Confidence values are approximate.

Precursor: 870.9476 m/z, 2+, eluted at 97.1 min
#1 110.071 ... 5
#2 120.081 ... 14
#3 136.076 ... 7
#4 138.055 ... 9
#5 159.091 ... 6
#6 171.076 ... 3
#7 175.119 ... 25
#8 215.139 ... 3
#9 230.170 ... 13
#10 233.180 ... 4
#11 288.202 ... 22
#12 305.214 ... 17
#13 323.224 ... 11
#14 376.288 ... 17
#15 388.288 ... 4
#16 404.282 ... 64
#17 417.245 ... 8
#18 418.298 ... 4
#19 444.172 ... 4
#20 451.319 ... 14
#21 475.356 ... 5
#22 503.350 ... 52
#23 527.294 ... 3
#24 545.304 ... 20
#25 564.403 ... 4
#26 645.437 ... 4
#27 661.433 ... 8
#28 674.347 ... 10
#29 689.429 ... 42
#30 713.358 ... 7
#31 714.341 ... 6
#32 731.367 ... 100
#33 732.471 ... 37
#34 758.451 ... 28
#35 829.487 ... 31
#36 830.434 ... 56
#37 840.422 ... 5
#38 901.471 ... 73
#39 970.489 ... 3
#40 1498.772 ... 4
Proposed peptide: (+304.21)-VVWC(+47.98)AVGEQELR
Chance of being right: 90%
Formula: C69[13C]7H122N18[15N]2O24S
Calculated monoisotopic mass: 1739.8837 Da
Precursor error: -1.8 ppm
Backbone bonds with an ion: 11 of 11
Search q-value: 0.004
Protein: Lactotransferrin (LTF, P02788)
Position in protein: 364-375
Neutral mass: 1739.881 Da
Order not fixed by the main ion series: none
Annotated peaks:
#1 110.071 ... 5 ?
#2 120.081 ... 14 ?
#3 136.076 ... 7 ?
#4 138.055 ... 9 ?
#5 159.091 ... 6 W immonium
#6 171.076 ... 3 ?
#7 175.119 ... 25 y1
#8 215.139 ... 3 ?
#9 230.170 ... 13 ?
#10 233.180 ... 4 ?
#11 288.202 ... 22 y2
#12 305.214 ... 17 whole tag
#13 323.224 ... 11 ?
#14 376.288 ... 17 a1
#15 388.288 ... 4 ?
#16 404.282 ... 64 b1
#17 417.245 ... 8 y3
#18 418.298 ... 4 ?
#19 444.172 ... 4 internal GEQE
#20 451.319 ... 14 ?
#21 475.356 ... 5 a2
#22 503.350 ... 52 b2
#23 527.294 ... 3 y4-H2O
#24 545.304 ... 20 y4
#25 564.403 ... 4 ?
#26 645.437 ... 4 ?
#27 661.433 ... 8 a3
#28 674.347 ... 10 y5
#29 689.429 ... 42 b3
#30 713.358 ... 7 y6-H2O
#31 714.341 ... 6 y6-NH3
#32 731.367 ... 100 y6
#33 732.471 ... 37 ?
#34 758.451 ... 28 ?
#35 829.487 ... 31 ?
#36 830.434 ... 56 y7
#37 840.422 ... 5 b4
#38 901.471 ... 73 y8
#39 970.489 ... 3 ?
#40 1498.772 ... 4 ?

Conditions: In terms of species, the sample is from Homo sapiens. Cleavage enzyme: trypsin. Run on Orbitrap Exploris 480, fragmented with HCD.